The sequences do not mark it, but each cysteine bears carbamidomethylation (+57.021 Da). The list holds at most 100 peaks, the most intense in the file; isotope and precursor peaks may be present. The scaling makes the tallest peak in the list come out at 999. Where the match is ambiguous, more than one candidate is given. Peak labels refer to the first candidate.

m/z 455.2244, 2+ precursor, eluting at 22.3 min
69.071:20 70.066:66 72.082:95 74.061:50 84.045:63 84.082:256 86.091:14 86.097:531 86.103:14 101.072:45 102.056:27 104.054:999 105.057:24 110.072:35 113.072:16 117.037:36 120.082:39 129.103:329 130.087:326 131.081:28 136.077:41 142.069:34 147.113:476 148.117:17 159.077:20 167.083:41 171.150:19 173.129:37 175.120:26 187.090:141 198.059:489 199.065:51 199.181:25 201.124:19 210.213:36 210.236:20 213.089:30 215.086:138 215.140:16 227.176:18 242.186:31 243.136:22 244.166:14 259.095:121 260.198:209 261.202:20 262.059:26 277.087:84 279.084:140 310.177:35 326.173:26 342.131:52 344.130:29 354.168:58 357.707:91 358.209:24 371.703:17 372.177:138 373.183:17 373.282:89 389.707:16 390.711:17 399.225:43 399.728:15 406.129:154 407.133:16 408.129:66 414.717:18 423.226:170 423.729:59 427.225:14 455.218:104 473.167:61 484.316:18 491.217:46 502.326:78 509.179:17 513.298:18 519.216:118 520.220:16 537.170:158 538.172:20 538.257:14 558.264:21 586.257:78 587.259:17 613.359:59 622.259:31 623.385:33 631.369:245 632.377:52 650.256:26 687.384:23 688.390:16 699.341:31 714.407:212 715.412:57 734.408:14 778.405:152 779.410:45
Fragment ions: 84.045 = Imm-E-H2O | 84.082 = Imm-K-NH3 | 86.097 = Imm-L/I | 102.056 = Imm-E | 104.054 = Imm-M | 105.057 = Imm-M M+1 | 129.103 = y1-H2O | 130.087 = y1-NH3 | 147.113 = y1 | 148.117 = y1 M+1 | 199.181 = internal II-CO | 215.086 = b2-CH4SO | 215.140 = internal EI-CO | 227.176 = internal II | 242.186 = y2-H2O | 243.136 = internal EI | 259.095 = internal EE | 260.198 = y2 | 261.202 = y2 M+1 | 277.087 = internal M[+15.9949]E | 279.084 = b2 | 344.130 = b3-CH4SO | 354.168 = internal EEI-H2O | 357.707 = y6-CH4SO²⁺ | 358.209 = y6-CH4SO²⁺ M+1 | 372.177 = internal EEI | 373.183 = internal EEI M+1 | 373.282 = y3 | 389.707 = y6²⁺ | 406.129 = internal M[+15.9949]EE | 407.133 = internal M[+15.9949]EE M+1 | 408.129 = b3 | 423.226 = parent-CH4SO²⁺ | 423.729 = parent-CH4SO²⁺ M+1 | 484.316 = y4-H2O | 502.326 = y4 | 509.179 = a4 | 519.216 = internal M[+15.9949]EEI | 520.220 = internal M[+15.9949]EEI M+1 | 537.170 = b4 | 538.172 = b4 M+1 | 586.257 = b5-CH4SO | 587.259 = b5-CH4SO M+1 | 613.359 = y5-H2O | 622.259 = a5 | 631.369 = y5 | 632.377 = y5 M+1 | 650.256 = b5 | 699.341 = b6-CH4SO | 714.407 = y6-CH4SO | 715.412 = y6-CH4SO M+1 | 778.405 = y6 | 779.410 = y6 M+1
First choice: MM[+15.9949]EEIIK
Confidence in the match: 98%
Competing matches: nothing close
PTMs: oxidation on M2 | Formula: C38H68N8O13S2 | Precursor error: -0.5 ppm | Intensity explained: 75% | Backbone bonds with an ion: 6 of 6 | Order taken from the database: none

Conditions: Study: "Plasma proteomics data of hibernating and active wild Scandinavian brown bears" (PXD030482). In terms of species, the sample is from Ursus arctos arctos. The sample: material: blood plasma (EDTA); extract: 50K MWCO filter permeate. The protein sample was treated with trypsin for digestion. Acquisition details: instrument Q Exactive HF, fragmentation HCD.